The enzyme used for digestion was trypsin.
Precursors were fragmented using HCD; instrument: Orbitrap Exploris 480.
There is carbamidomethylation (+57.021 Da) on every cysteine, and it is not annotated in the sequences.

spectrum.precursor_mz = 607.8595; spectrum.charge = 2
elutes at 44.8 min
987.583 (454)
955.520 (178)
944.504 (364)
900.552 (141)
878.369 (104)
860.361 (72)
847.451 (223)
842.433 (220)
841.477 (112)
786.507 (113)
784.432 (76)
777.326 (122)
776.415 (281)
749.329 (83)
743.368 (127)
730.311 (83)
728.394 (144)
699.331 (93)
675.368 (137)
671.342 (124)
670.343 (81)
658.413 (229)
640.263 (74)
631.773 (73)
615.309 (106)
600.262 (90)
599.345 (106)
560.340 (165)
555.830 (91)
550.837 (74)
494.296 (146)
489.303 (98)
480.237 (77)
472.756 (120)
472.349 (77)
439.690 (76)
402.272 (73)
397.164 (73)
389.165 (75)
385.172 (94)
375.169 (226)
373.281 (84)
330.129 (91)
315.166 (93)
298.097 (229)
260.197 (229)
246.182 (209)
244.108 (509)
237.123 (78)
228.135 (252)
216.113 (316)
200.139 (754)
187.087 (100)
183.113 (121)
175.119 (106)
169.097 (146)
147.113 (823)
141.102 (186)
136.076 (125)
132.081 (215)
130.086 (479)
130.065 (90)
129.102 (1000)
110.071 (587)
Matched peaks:
  147.11 y(1)
  260.20 y(2)
  373.28 y(3)
  472.35 y(4)
  658.41 y(6)
  786.51 y(7)
  900.55 y(8)
  987.58 y(9)
  494.30 y(9)^2
  550.84 y(10)^2
  228.14 b(2)
  315.17 b(3)
  743.37 b(7)
  842.43 b(8)
  955.52 b(9)
  129.10 y(1)-H2O
  130.09 y(1)-NH3
  200.14 a(2)
  599.35 prec-NH3^2
Best hit: NLSNKGEVLIK
Posterior probability: 99%
Mods: none; Matched intensity: 45%; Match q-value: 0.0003; Precursor neutral mass: 1213.704 Da; Order taken from the database: G6-E7